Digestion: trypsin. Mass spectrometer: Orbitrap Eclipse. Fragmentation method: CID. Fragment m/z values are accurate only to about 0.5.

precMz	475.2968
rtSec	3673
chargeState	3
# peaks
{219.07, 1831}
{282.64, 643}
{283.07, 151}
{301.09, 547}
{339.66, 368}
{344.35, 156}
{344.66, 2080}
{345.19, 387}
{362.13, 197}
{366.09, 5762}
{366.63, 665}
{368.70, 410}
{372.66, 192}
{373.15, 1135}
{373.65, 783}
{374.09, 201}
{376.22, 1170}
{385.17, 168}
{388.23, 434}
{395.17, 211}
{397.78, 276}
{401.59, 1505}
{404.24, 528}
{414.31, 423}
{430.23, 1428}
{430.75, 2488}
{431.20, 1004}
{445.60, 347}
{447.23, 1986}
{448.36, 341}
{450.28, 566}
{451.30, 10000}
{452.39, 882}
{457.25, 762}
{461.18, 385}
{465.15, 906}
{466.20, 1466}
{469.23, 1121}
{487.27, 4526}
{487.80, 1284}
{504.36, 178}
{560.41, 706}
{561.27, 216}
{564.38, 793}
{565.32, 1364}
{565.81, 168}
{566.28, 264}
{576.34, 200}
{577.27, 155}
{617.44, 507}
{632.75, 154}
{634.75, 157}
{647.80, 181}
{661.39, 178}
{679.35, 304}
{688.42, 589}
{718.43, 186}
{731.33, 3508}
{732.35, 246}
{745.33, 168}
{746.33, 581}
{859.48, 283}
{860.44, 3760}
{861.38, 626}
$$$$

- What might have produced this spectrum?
  #1 (tmtpro)-AALGAGDIK(tmtpro) [99%]

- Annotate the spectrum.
  y2^2 = 282.64 | b5^2 = 344.66 | y4^2 = 368.70 | b6^2 = 373.15 | b1 = 376.22 | y5^2 = 404.24 | b7^2 = 430.75 | b2 = 447.23 | b2 iso1 = 448.36 | y1 = 451.30 | y1 iso1 = 452.39 | p-H2O^3 = 469.23 | b8^2 = 487.27 | b3 = 560.41 | b3 iso1 = 561.27 | y2 = 564.38 | b4 = 617.44 | y3 = 679.35 | b5 = 688.42 | b7 = 860.44 | b7 iso1 = 861.38